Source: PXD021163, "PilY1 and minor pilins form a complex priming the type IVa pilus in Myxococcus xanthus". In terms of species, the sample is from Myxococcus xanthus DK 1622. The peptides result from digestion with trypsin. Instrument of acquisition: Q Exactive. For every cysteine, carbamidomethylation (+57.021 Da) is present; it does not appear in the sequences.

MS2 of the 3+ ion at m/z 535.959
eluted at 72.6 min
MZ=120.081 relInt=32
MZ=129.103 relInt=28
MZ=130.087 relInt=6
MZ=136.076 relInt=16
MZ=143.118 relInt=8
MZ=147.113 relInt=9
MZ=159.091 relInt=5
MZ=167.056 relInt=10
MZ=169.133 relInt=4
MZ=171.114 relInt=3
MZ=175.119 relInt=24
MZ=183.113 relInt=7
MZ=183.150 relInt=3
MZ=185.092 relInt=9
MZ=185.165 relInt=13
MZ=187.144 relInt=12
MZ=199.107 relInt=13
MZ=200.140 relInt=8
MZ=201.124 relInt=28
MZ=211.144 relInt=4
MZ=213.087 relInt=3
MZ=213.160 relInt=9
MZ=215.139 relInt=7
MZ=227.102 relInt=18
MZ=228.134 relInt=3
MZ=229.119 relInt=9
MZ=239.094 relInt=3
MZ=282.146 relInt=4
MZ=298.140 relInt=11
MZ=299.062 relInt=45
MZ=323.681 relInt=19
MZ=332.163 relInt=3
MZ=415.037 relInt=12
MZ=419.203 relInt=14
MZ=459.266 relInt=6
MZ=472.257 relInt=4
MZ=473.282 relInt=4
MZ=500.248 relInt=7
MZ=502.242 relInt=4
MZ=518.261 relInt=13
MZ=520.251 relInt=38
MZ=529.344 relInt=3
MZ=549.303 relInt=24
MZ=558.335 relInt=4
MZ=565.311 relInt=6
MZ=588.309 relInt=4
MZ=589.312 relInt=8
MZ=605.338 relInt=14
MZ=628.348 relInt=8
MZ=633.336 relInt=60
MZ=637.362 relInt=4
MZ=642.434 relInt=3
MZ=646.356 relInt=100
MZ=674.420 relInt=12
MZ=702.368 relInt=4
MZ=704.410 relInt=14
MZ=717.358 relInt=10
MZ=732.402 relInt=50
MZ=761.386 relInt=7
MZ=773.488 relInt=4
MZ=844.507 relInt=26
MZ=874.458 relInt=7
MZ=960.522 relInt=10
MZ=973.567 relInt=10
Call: RFDTIVLDPPSFAK [0.99]
Modified residues: none
Chemical formula: C75H116N18O21
Calculated mass: 1604.8562 Da
Share of listed intensity explained: 64%
Backbone bonds with an ion: 9 of 13
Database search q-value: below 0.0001
Protein match: RlmI-like PUA domain-containing protein (MXAN_5568, Q1D0W6)
Protein's organism: Myxococcus xanthus
Order not fixed by the main ion series: R1-D3, P10-S11, F12-A13
Identified fragments: 147.113 = y1; 183.113 = y3^2; 549.303 = y5; 646.356 = y6; 323.681 = y6^2; 761.386 = y7; 874.458 = y8; 419.203 = b3; 520.251 = b4; 633.336 = b5; 732.402 = b6; 960.522 = b8; 129.103 = y1-18; 130.087 = y1-17; 200.140 = y2-18; 201.124 = y2-17; 628.348 = y6-18; 502.242 = b4-18; 605.338 = a5; 704.410 = a6; 185.092 = internal PS; 185.165 = internal IV-28; 187.144 = internal TI-28; 213.087 = internal DP; 213.160 = internal IV; 215.139 = internal TI; 229.119 = internal LD; 282.146 = internal PPS; 500.248 = internal PPSFA; 120.081 = immonium F